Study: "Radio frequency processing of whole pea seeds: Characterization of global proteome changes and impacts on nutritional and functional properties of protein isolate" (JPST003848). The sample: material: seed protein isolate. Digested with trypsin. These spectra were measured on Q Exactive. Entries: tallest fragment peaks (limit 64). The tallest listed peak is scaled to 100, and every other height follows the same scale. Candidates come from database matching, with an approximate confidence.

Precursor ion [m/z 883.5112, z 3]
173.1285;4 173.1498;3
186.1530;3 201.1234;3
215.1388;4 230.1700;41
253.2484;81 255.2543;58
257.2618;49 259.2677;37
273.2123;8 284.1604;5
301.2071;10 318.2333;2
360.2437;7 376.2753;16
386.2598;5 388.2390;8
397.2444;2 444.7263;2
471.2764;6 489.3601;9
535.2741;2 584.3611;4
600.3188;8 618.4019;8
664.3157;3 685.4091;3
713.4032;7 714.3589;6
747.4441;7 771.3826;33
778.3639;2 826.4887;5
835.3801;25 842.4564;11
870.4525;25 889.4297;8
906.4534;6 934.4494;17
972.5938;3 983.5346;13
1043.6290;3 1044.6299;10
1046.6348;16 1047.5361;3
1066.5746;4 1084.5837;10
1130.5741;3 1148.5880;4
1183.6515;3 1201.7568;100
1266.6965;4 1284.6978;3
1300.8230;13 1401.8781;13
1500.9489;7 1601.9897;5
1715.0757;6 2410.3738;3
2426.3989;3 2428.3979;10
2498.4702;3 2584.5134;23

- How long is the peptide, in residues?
  The peptide is 18 residues long.

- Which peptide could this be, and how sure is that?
    [TMT6plex]-ASM[Oxidation]ENGVLTVTVPK[TMT6plex]EEIK[TMT6plex] | 99%

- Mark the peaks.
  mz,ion
376.2753,y1 +K[TMT6plex]
489.3601,y2 +I
618.4019,y3 +E
747.4441,y4 +E
1201.7568,y6 +PK[TMT6plex]
1300.8230,y7 +V
1401.8781,y8 +T
1500.9489,y9 +V
1601.9897,y10 +T
1715.0757,y11 +L
301.2071,b1 +[TMT6plex]-A
388.2390,b2 +S
535.2741,b3 +M[Oxidation]
664.3157,b4 +E
778.3639,b5 +N
835.3801,b6 +G
934.4494,b7 +V
1047.5361,b8 +L
1148.5880,b9 +T
471.2764,b3-CH4SO
600.3188,b4-CH4SO
714.3589,b5-CH4SO
771.3826,b6-CH4SO
870.4525,b7-CH4SO
983.5346,b8-CH4SO
1084.5837,b9-CH4SO
1130.5741,b9-H2O
1183.6515,b10-CH4SO
1284.6978,b11-CH4SO
273.2123,a1
360.2437,a2
906.4534,a7
397.2444,internal-VTVP
584.3611,internal-PK[TMT6plex]E
713.4032,internal-PK[TMT6plex]EE
826.4887,internal-PK[TMT6plex]EEI
230.1700,cleaved tag

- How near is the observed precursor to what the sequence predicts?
  The error is +1.6 ppm relative to the theoretical m/z of 883.5098.